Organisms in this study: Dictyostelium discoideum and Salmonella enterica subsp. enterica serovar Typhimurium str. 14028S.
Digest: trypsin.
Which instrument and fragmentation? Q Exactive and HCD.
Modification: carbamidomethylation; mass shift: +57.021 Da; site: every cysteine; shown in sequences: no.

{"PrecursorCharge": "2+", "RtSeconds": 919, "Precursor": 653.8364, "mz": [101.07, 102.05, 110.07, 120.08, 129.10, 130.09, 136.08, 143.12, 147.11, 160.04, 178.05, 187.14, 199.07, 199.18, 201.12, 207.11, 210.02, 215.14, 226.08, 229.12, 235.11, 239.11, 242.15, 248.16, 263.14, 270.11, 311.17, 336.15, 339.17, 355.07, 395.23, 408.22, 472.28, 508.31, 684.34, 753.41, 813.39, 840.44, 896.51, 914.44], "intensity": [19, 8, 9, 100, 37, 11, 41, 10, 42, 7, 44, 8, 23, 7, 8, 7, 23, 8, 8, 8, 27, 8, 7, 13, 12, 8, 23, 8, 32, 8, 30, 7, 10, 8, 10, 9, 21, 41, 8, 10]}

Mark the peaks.
y1 147.11, y2 248.16, y3 395.23, y4 508.31, y7 753.41, y8 840.44, b2 226.08, b3 339.17, y1-18 129.10, y1-17 130.09, a3 311.17, internal-LQ 242.15, immonium Q 101.07, immonium F 120.08

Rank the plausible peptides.
[-17.0265]-QNLQSSSAIFTK
Confidence: 0.99